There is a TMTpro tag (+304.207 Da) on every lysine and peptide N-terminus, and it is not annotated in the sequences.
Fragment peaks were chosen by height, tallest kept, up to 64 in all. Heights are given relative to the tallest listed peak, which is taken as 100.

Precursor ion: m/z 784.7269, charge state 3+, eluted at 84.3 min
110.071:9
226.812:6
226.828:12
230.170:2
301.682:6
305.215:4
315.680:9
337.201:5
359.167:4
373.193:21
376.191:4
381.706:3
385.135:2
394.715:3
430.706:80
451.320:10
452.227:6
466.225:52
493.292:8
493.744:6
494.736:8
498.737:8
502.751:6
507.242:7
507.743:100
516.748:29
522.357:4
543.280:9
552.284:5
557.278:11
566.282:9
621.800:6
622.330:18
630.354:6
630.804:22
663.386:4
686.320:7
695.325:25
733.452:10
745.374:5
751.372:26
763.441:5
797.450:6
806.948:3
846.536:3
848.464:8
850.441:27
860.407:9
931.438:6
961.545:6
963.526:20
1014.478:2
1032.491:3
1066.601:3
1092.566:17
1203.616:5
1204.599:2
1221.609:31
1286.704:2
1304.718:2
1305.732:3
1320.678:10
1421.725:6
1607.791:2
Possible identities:
1. TSHDDATVEELVEFVNSR (99%)
Molecular formula: C94[13C]7H159N25[15N]2O37 | Calculated mass: 2351.1566 Da | Precursor mass error: +1.0 ppm | Bond coverage: 13 of 17 | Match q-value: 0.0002 | Precursor neutral mass: 2351.159 Da
Peaks accounted for:
110.071  immonium H
305.215  intact tag
315.680  b3²⁺
359.167  y3-NH3
373.193  b4²⁺
376.191  y3
430.706  b5²⁺
466.225  b6²⁺
493.292  b2
507.743  b7-H2O²⁺
516.748  b7²⁺
557.278  b8-H2O²⁺
566.282  b8²⁺
621.800  b9-H2O²⁺
622.330  y5
630.354  b3
630.804  b9²⁺
686.320  b10-H2O²⁺
695.325  b10²⁺
745.374  b4
751.372  y6
850.441  y7
860.407  b5
931.438  b6
963.526  y8
1014.478  b7-H2O
1032.491  b7
1092.566  y9
1221.609  y10
1320.678  y11
1421.725  y12
1607.791  y14
Looks chimeric with: MNIGQILETHLGM(ox)AAK (3+, m/z 784.44): y1 451.320, y2 522.357, b3 663.386, y5 797.450, b5 848.464, b6 961.545, b9 1304.718

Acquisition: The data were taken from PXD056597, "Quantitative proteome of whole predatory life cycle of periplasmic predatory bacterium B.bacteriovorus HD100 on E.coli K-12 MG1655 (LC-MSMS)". Taxonomy: Bdellovibrio bacteriovorus HD100. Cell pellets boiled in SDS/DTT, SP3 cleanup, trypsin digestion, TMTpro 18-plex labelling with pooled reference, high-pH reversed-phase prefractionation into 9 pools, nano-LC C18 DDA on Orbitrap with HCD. The sample: strain: HD100 and K-12 MG1655; material: cell pellet; genotype: wild type; medium: Ca/HEPES buffer. enzyme=trypsin. These spectra were measured on Orbitrap Fusion Lumos.